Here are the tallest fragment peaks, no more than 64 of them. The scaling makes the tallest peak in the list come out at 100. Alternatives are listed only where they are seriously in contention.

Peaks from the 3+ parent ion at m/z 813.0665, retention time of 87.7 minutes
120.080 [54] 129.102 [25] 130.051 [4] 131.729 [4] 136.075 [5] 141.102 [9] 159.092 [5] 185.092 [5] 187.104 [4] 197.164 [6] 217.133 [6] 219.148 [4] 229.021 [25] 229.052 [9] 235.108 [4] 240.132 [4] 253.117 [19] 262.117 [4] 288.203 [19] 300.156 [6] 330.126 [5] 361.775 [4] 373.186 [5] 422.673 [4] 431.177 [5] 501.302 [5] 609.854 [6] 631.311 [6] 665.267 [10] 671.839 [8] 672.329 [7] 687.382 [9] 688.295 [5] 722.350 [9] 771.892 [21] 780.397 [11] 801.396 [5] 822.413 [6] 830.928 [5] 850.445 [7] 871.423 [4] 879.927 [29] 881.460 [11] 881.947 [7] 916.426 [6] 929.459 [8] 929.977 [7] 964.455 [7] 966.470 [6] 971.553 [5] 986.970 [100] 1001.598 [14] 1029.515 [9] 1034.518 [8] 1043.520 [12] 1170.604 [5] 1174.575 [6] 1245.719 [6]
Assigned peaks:
120.080  imm(F)
235.108  y2-H2O
253.117  y2
431.177  internal TDVD
671.839  b11++
688.295  b5
722.350  b12++
771.892  b13++
801.396  b6
822.413  b14++
871.423  b15-NH3++
879.927  b15++
916.426  b7
929.459  b16++
986.970  b17++
1034.518  b18-H2O++
1043.520  b18++
Proposed peptide: KD(cam)C(cam)QVIDGRNVTVTDVDIVFS (weak); (cam)-KDC(cam)QVIDGRNVTVTDVDIVFS (very weak)
The peaks do not settle the modification site.

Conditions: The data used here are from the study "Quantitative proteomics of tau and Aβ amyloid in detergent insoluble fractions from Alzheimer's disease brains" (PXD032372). Sample from Homo sapiens. Experimental condition: material: frontal cortex; clinical group: Alzheimer's disease. The sample was digested using Lys-N. MS2 spectra: HCD, acquired on Orbitrap Eclipse.